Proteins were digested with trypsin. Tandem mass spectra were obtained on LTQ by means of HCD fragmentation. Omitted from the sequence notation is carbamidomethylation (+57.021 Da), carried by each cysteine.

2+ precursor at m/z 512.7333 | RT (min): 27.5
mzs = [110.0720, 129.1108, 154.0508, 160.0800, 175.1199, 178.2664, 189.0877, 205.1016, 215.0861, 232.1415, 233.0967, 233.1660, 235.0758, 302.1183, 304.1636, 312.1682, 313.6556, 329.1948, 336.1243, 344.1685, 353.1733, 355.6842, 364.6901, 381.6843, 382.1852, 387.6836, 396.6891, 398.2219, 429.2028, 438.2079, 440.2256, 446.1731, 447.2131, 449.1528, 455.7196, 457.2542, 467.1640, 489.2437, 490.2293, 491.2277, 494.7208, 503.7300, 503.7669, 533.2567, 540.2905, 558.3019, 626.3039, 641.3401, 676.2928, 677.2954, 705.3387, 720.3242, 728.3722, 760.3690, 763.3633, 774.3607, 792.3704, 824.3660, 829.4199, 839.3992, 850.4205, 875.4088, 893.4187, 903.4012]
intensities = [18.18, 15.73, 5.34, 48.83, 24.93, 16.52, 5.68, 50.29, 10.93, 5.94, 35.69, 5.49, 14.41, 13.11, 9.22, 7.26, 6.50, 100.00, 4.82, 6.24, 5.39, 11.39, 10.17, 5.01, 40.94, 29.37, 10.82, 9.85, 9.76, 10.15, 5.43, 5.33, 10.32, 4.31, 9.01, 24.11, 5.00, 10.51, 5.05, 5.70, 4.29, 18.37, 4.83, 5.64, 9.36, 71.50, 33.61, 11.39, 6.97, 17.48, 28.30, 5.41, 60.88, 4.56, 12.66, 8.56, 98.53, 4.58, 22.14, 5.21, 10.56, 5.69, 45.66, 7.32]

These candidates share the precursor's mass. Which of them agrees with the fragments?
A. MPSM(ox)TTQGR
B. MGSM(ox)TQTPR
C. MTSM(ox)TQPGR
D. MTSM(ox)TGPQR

C - MTSM(ox)TQPGR. How many b and y ions match? 4 for A, 3 for B, 13 for C and 11 for D.

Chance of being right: 0.99
Peaks accounted for: 175.1199 -> y1; 189.0877 -> internal TS; 205.1016 -> a2; 215.0861 -> b2-H2O; 232.1415 -> y2; 233.0967 -> b2; 235.0758 -> internal SM(ox); 302.1183 -> b3-H2O; 312.1682 -> y3-NH3; 329.1948 -> y3; 336.1243 -> internal TSM(ox); 344.1685 -> y6-H2O++; 353.1733 -> y6++; 364.6901 -> y7-CH4SO++; 387.6836 -> y7-H2O++; 396.6891 -> y7++; 438.2079 -> y8-H2O++; 440.2256 -> y4-NH3; 447.2131 -> y8++; 449.1528 -> b4-H2O; 457.2542 -> y4; 467.1640 -> b4; 503.7300 -> precursor-H2O++; 540.2905 -> y5-H2O; 558.3019 -> y5; 641.3401 -> y6-CH4SO; 705.3387 -> y6; 728.3722 -> y7-CH4SO; 774.3607 -> y7-H2O; 792.3704 -> y7; 829.4199 -> y8-CH4SO; 875.4088 -> y8-H2O; 893.4187 -> y8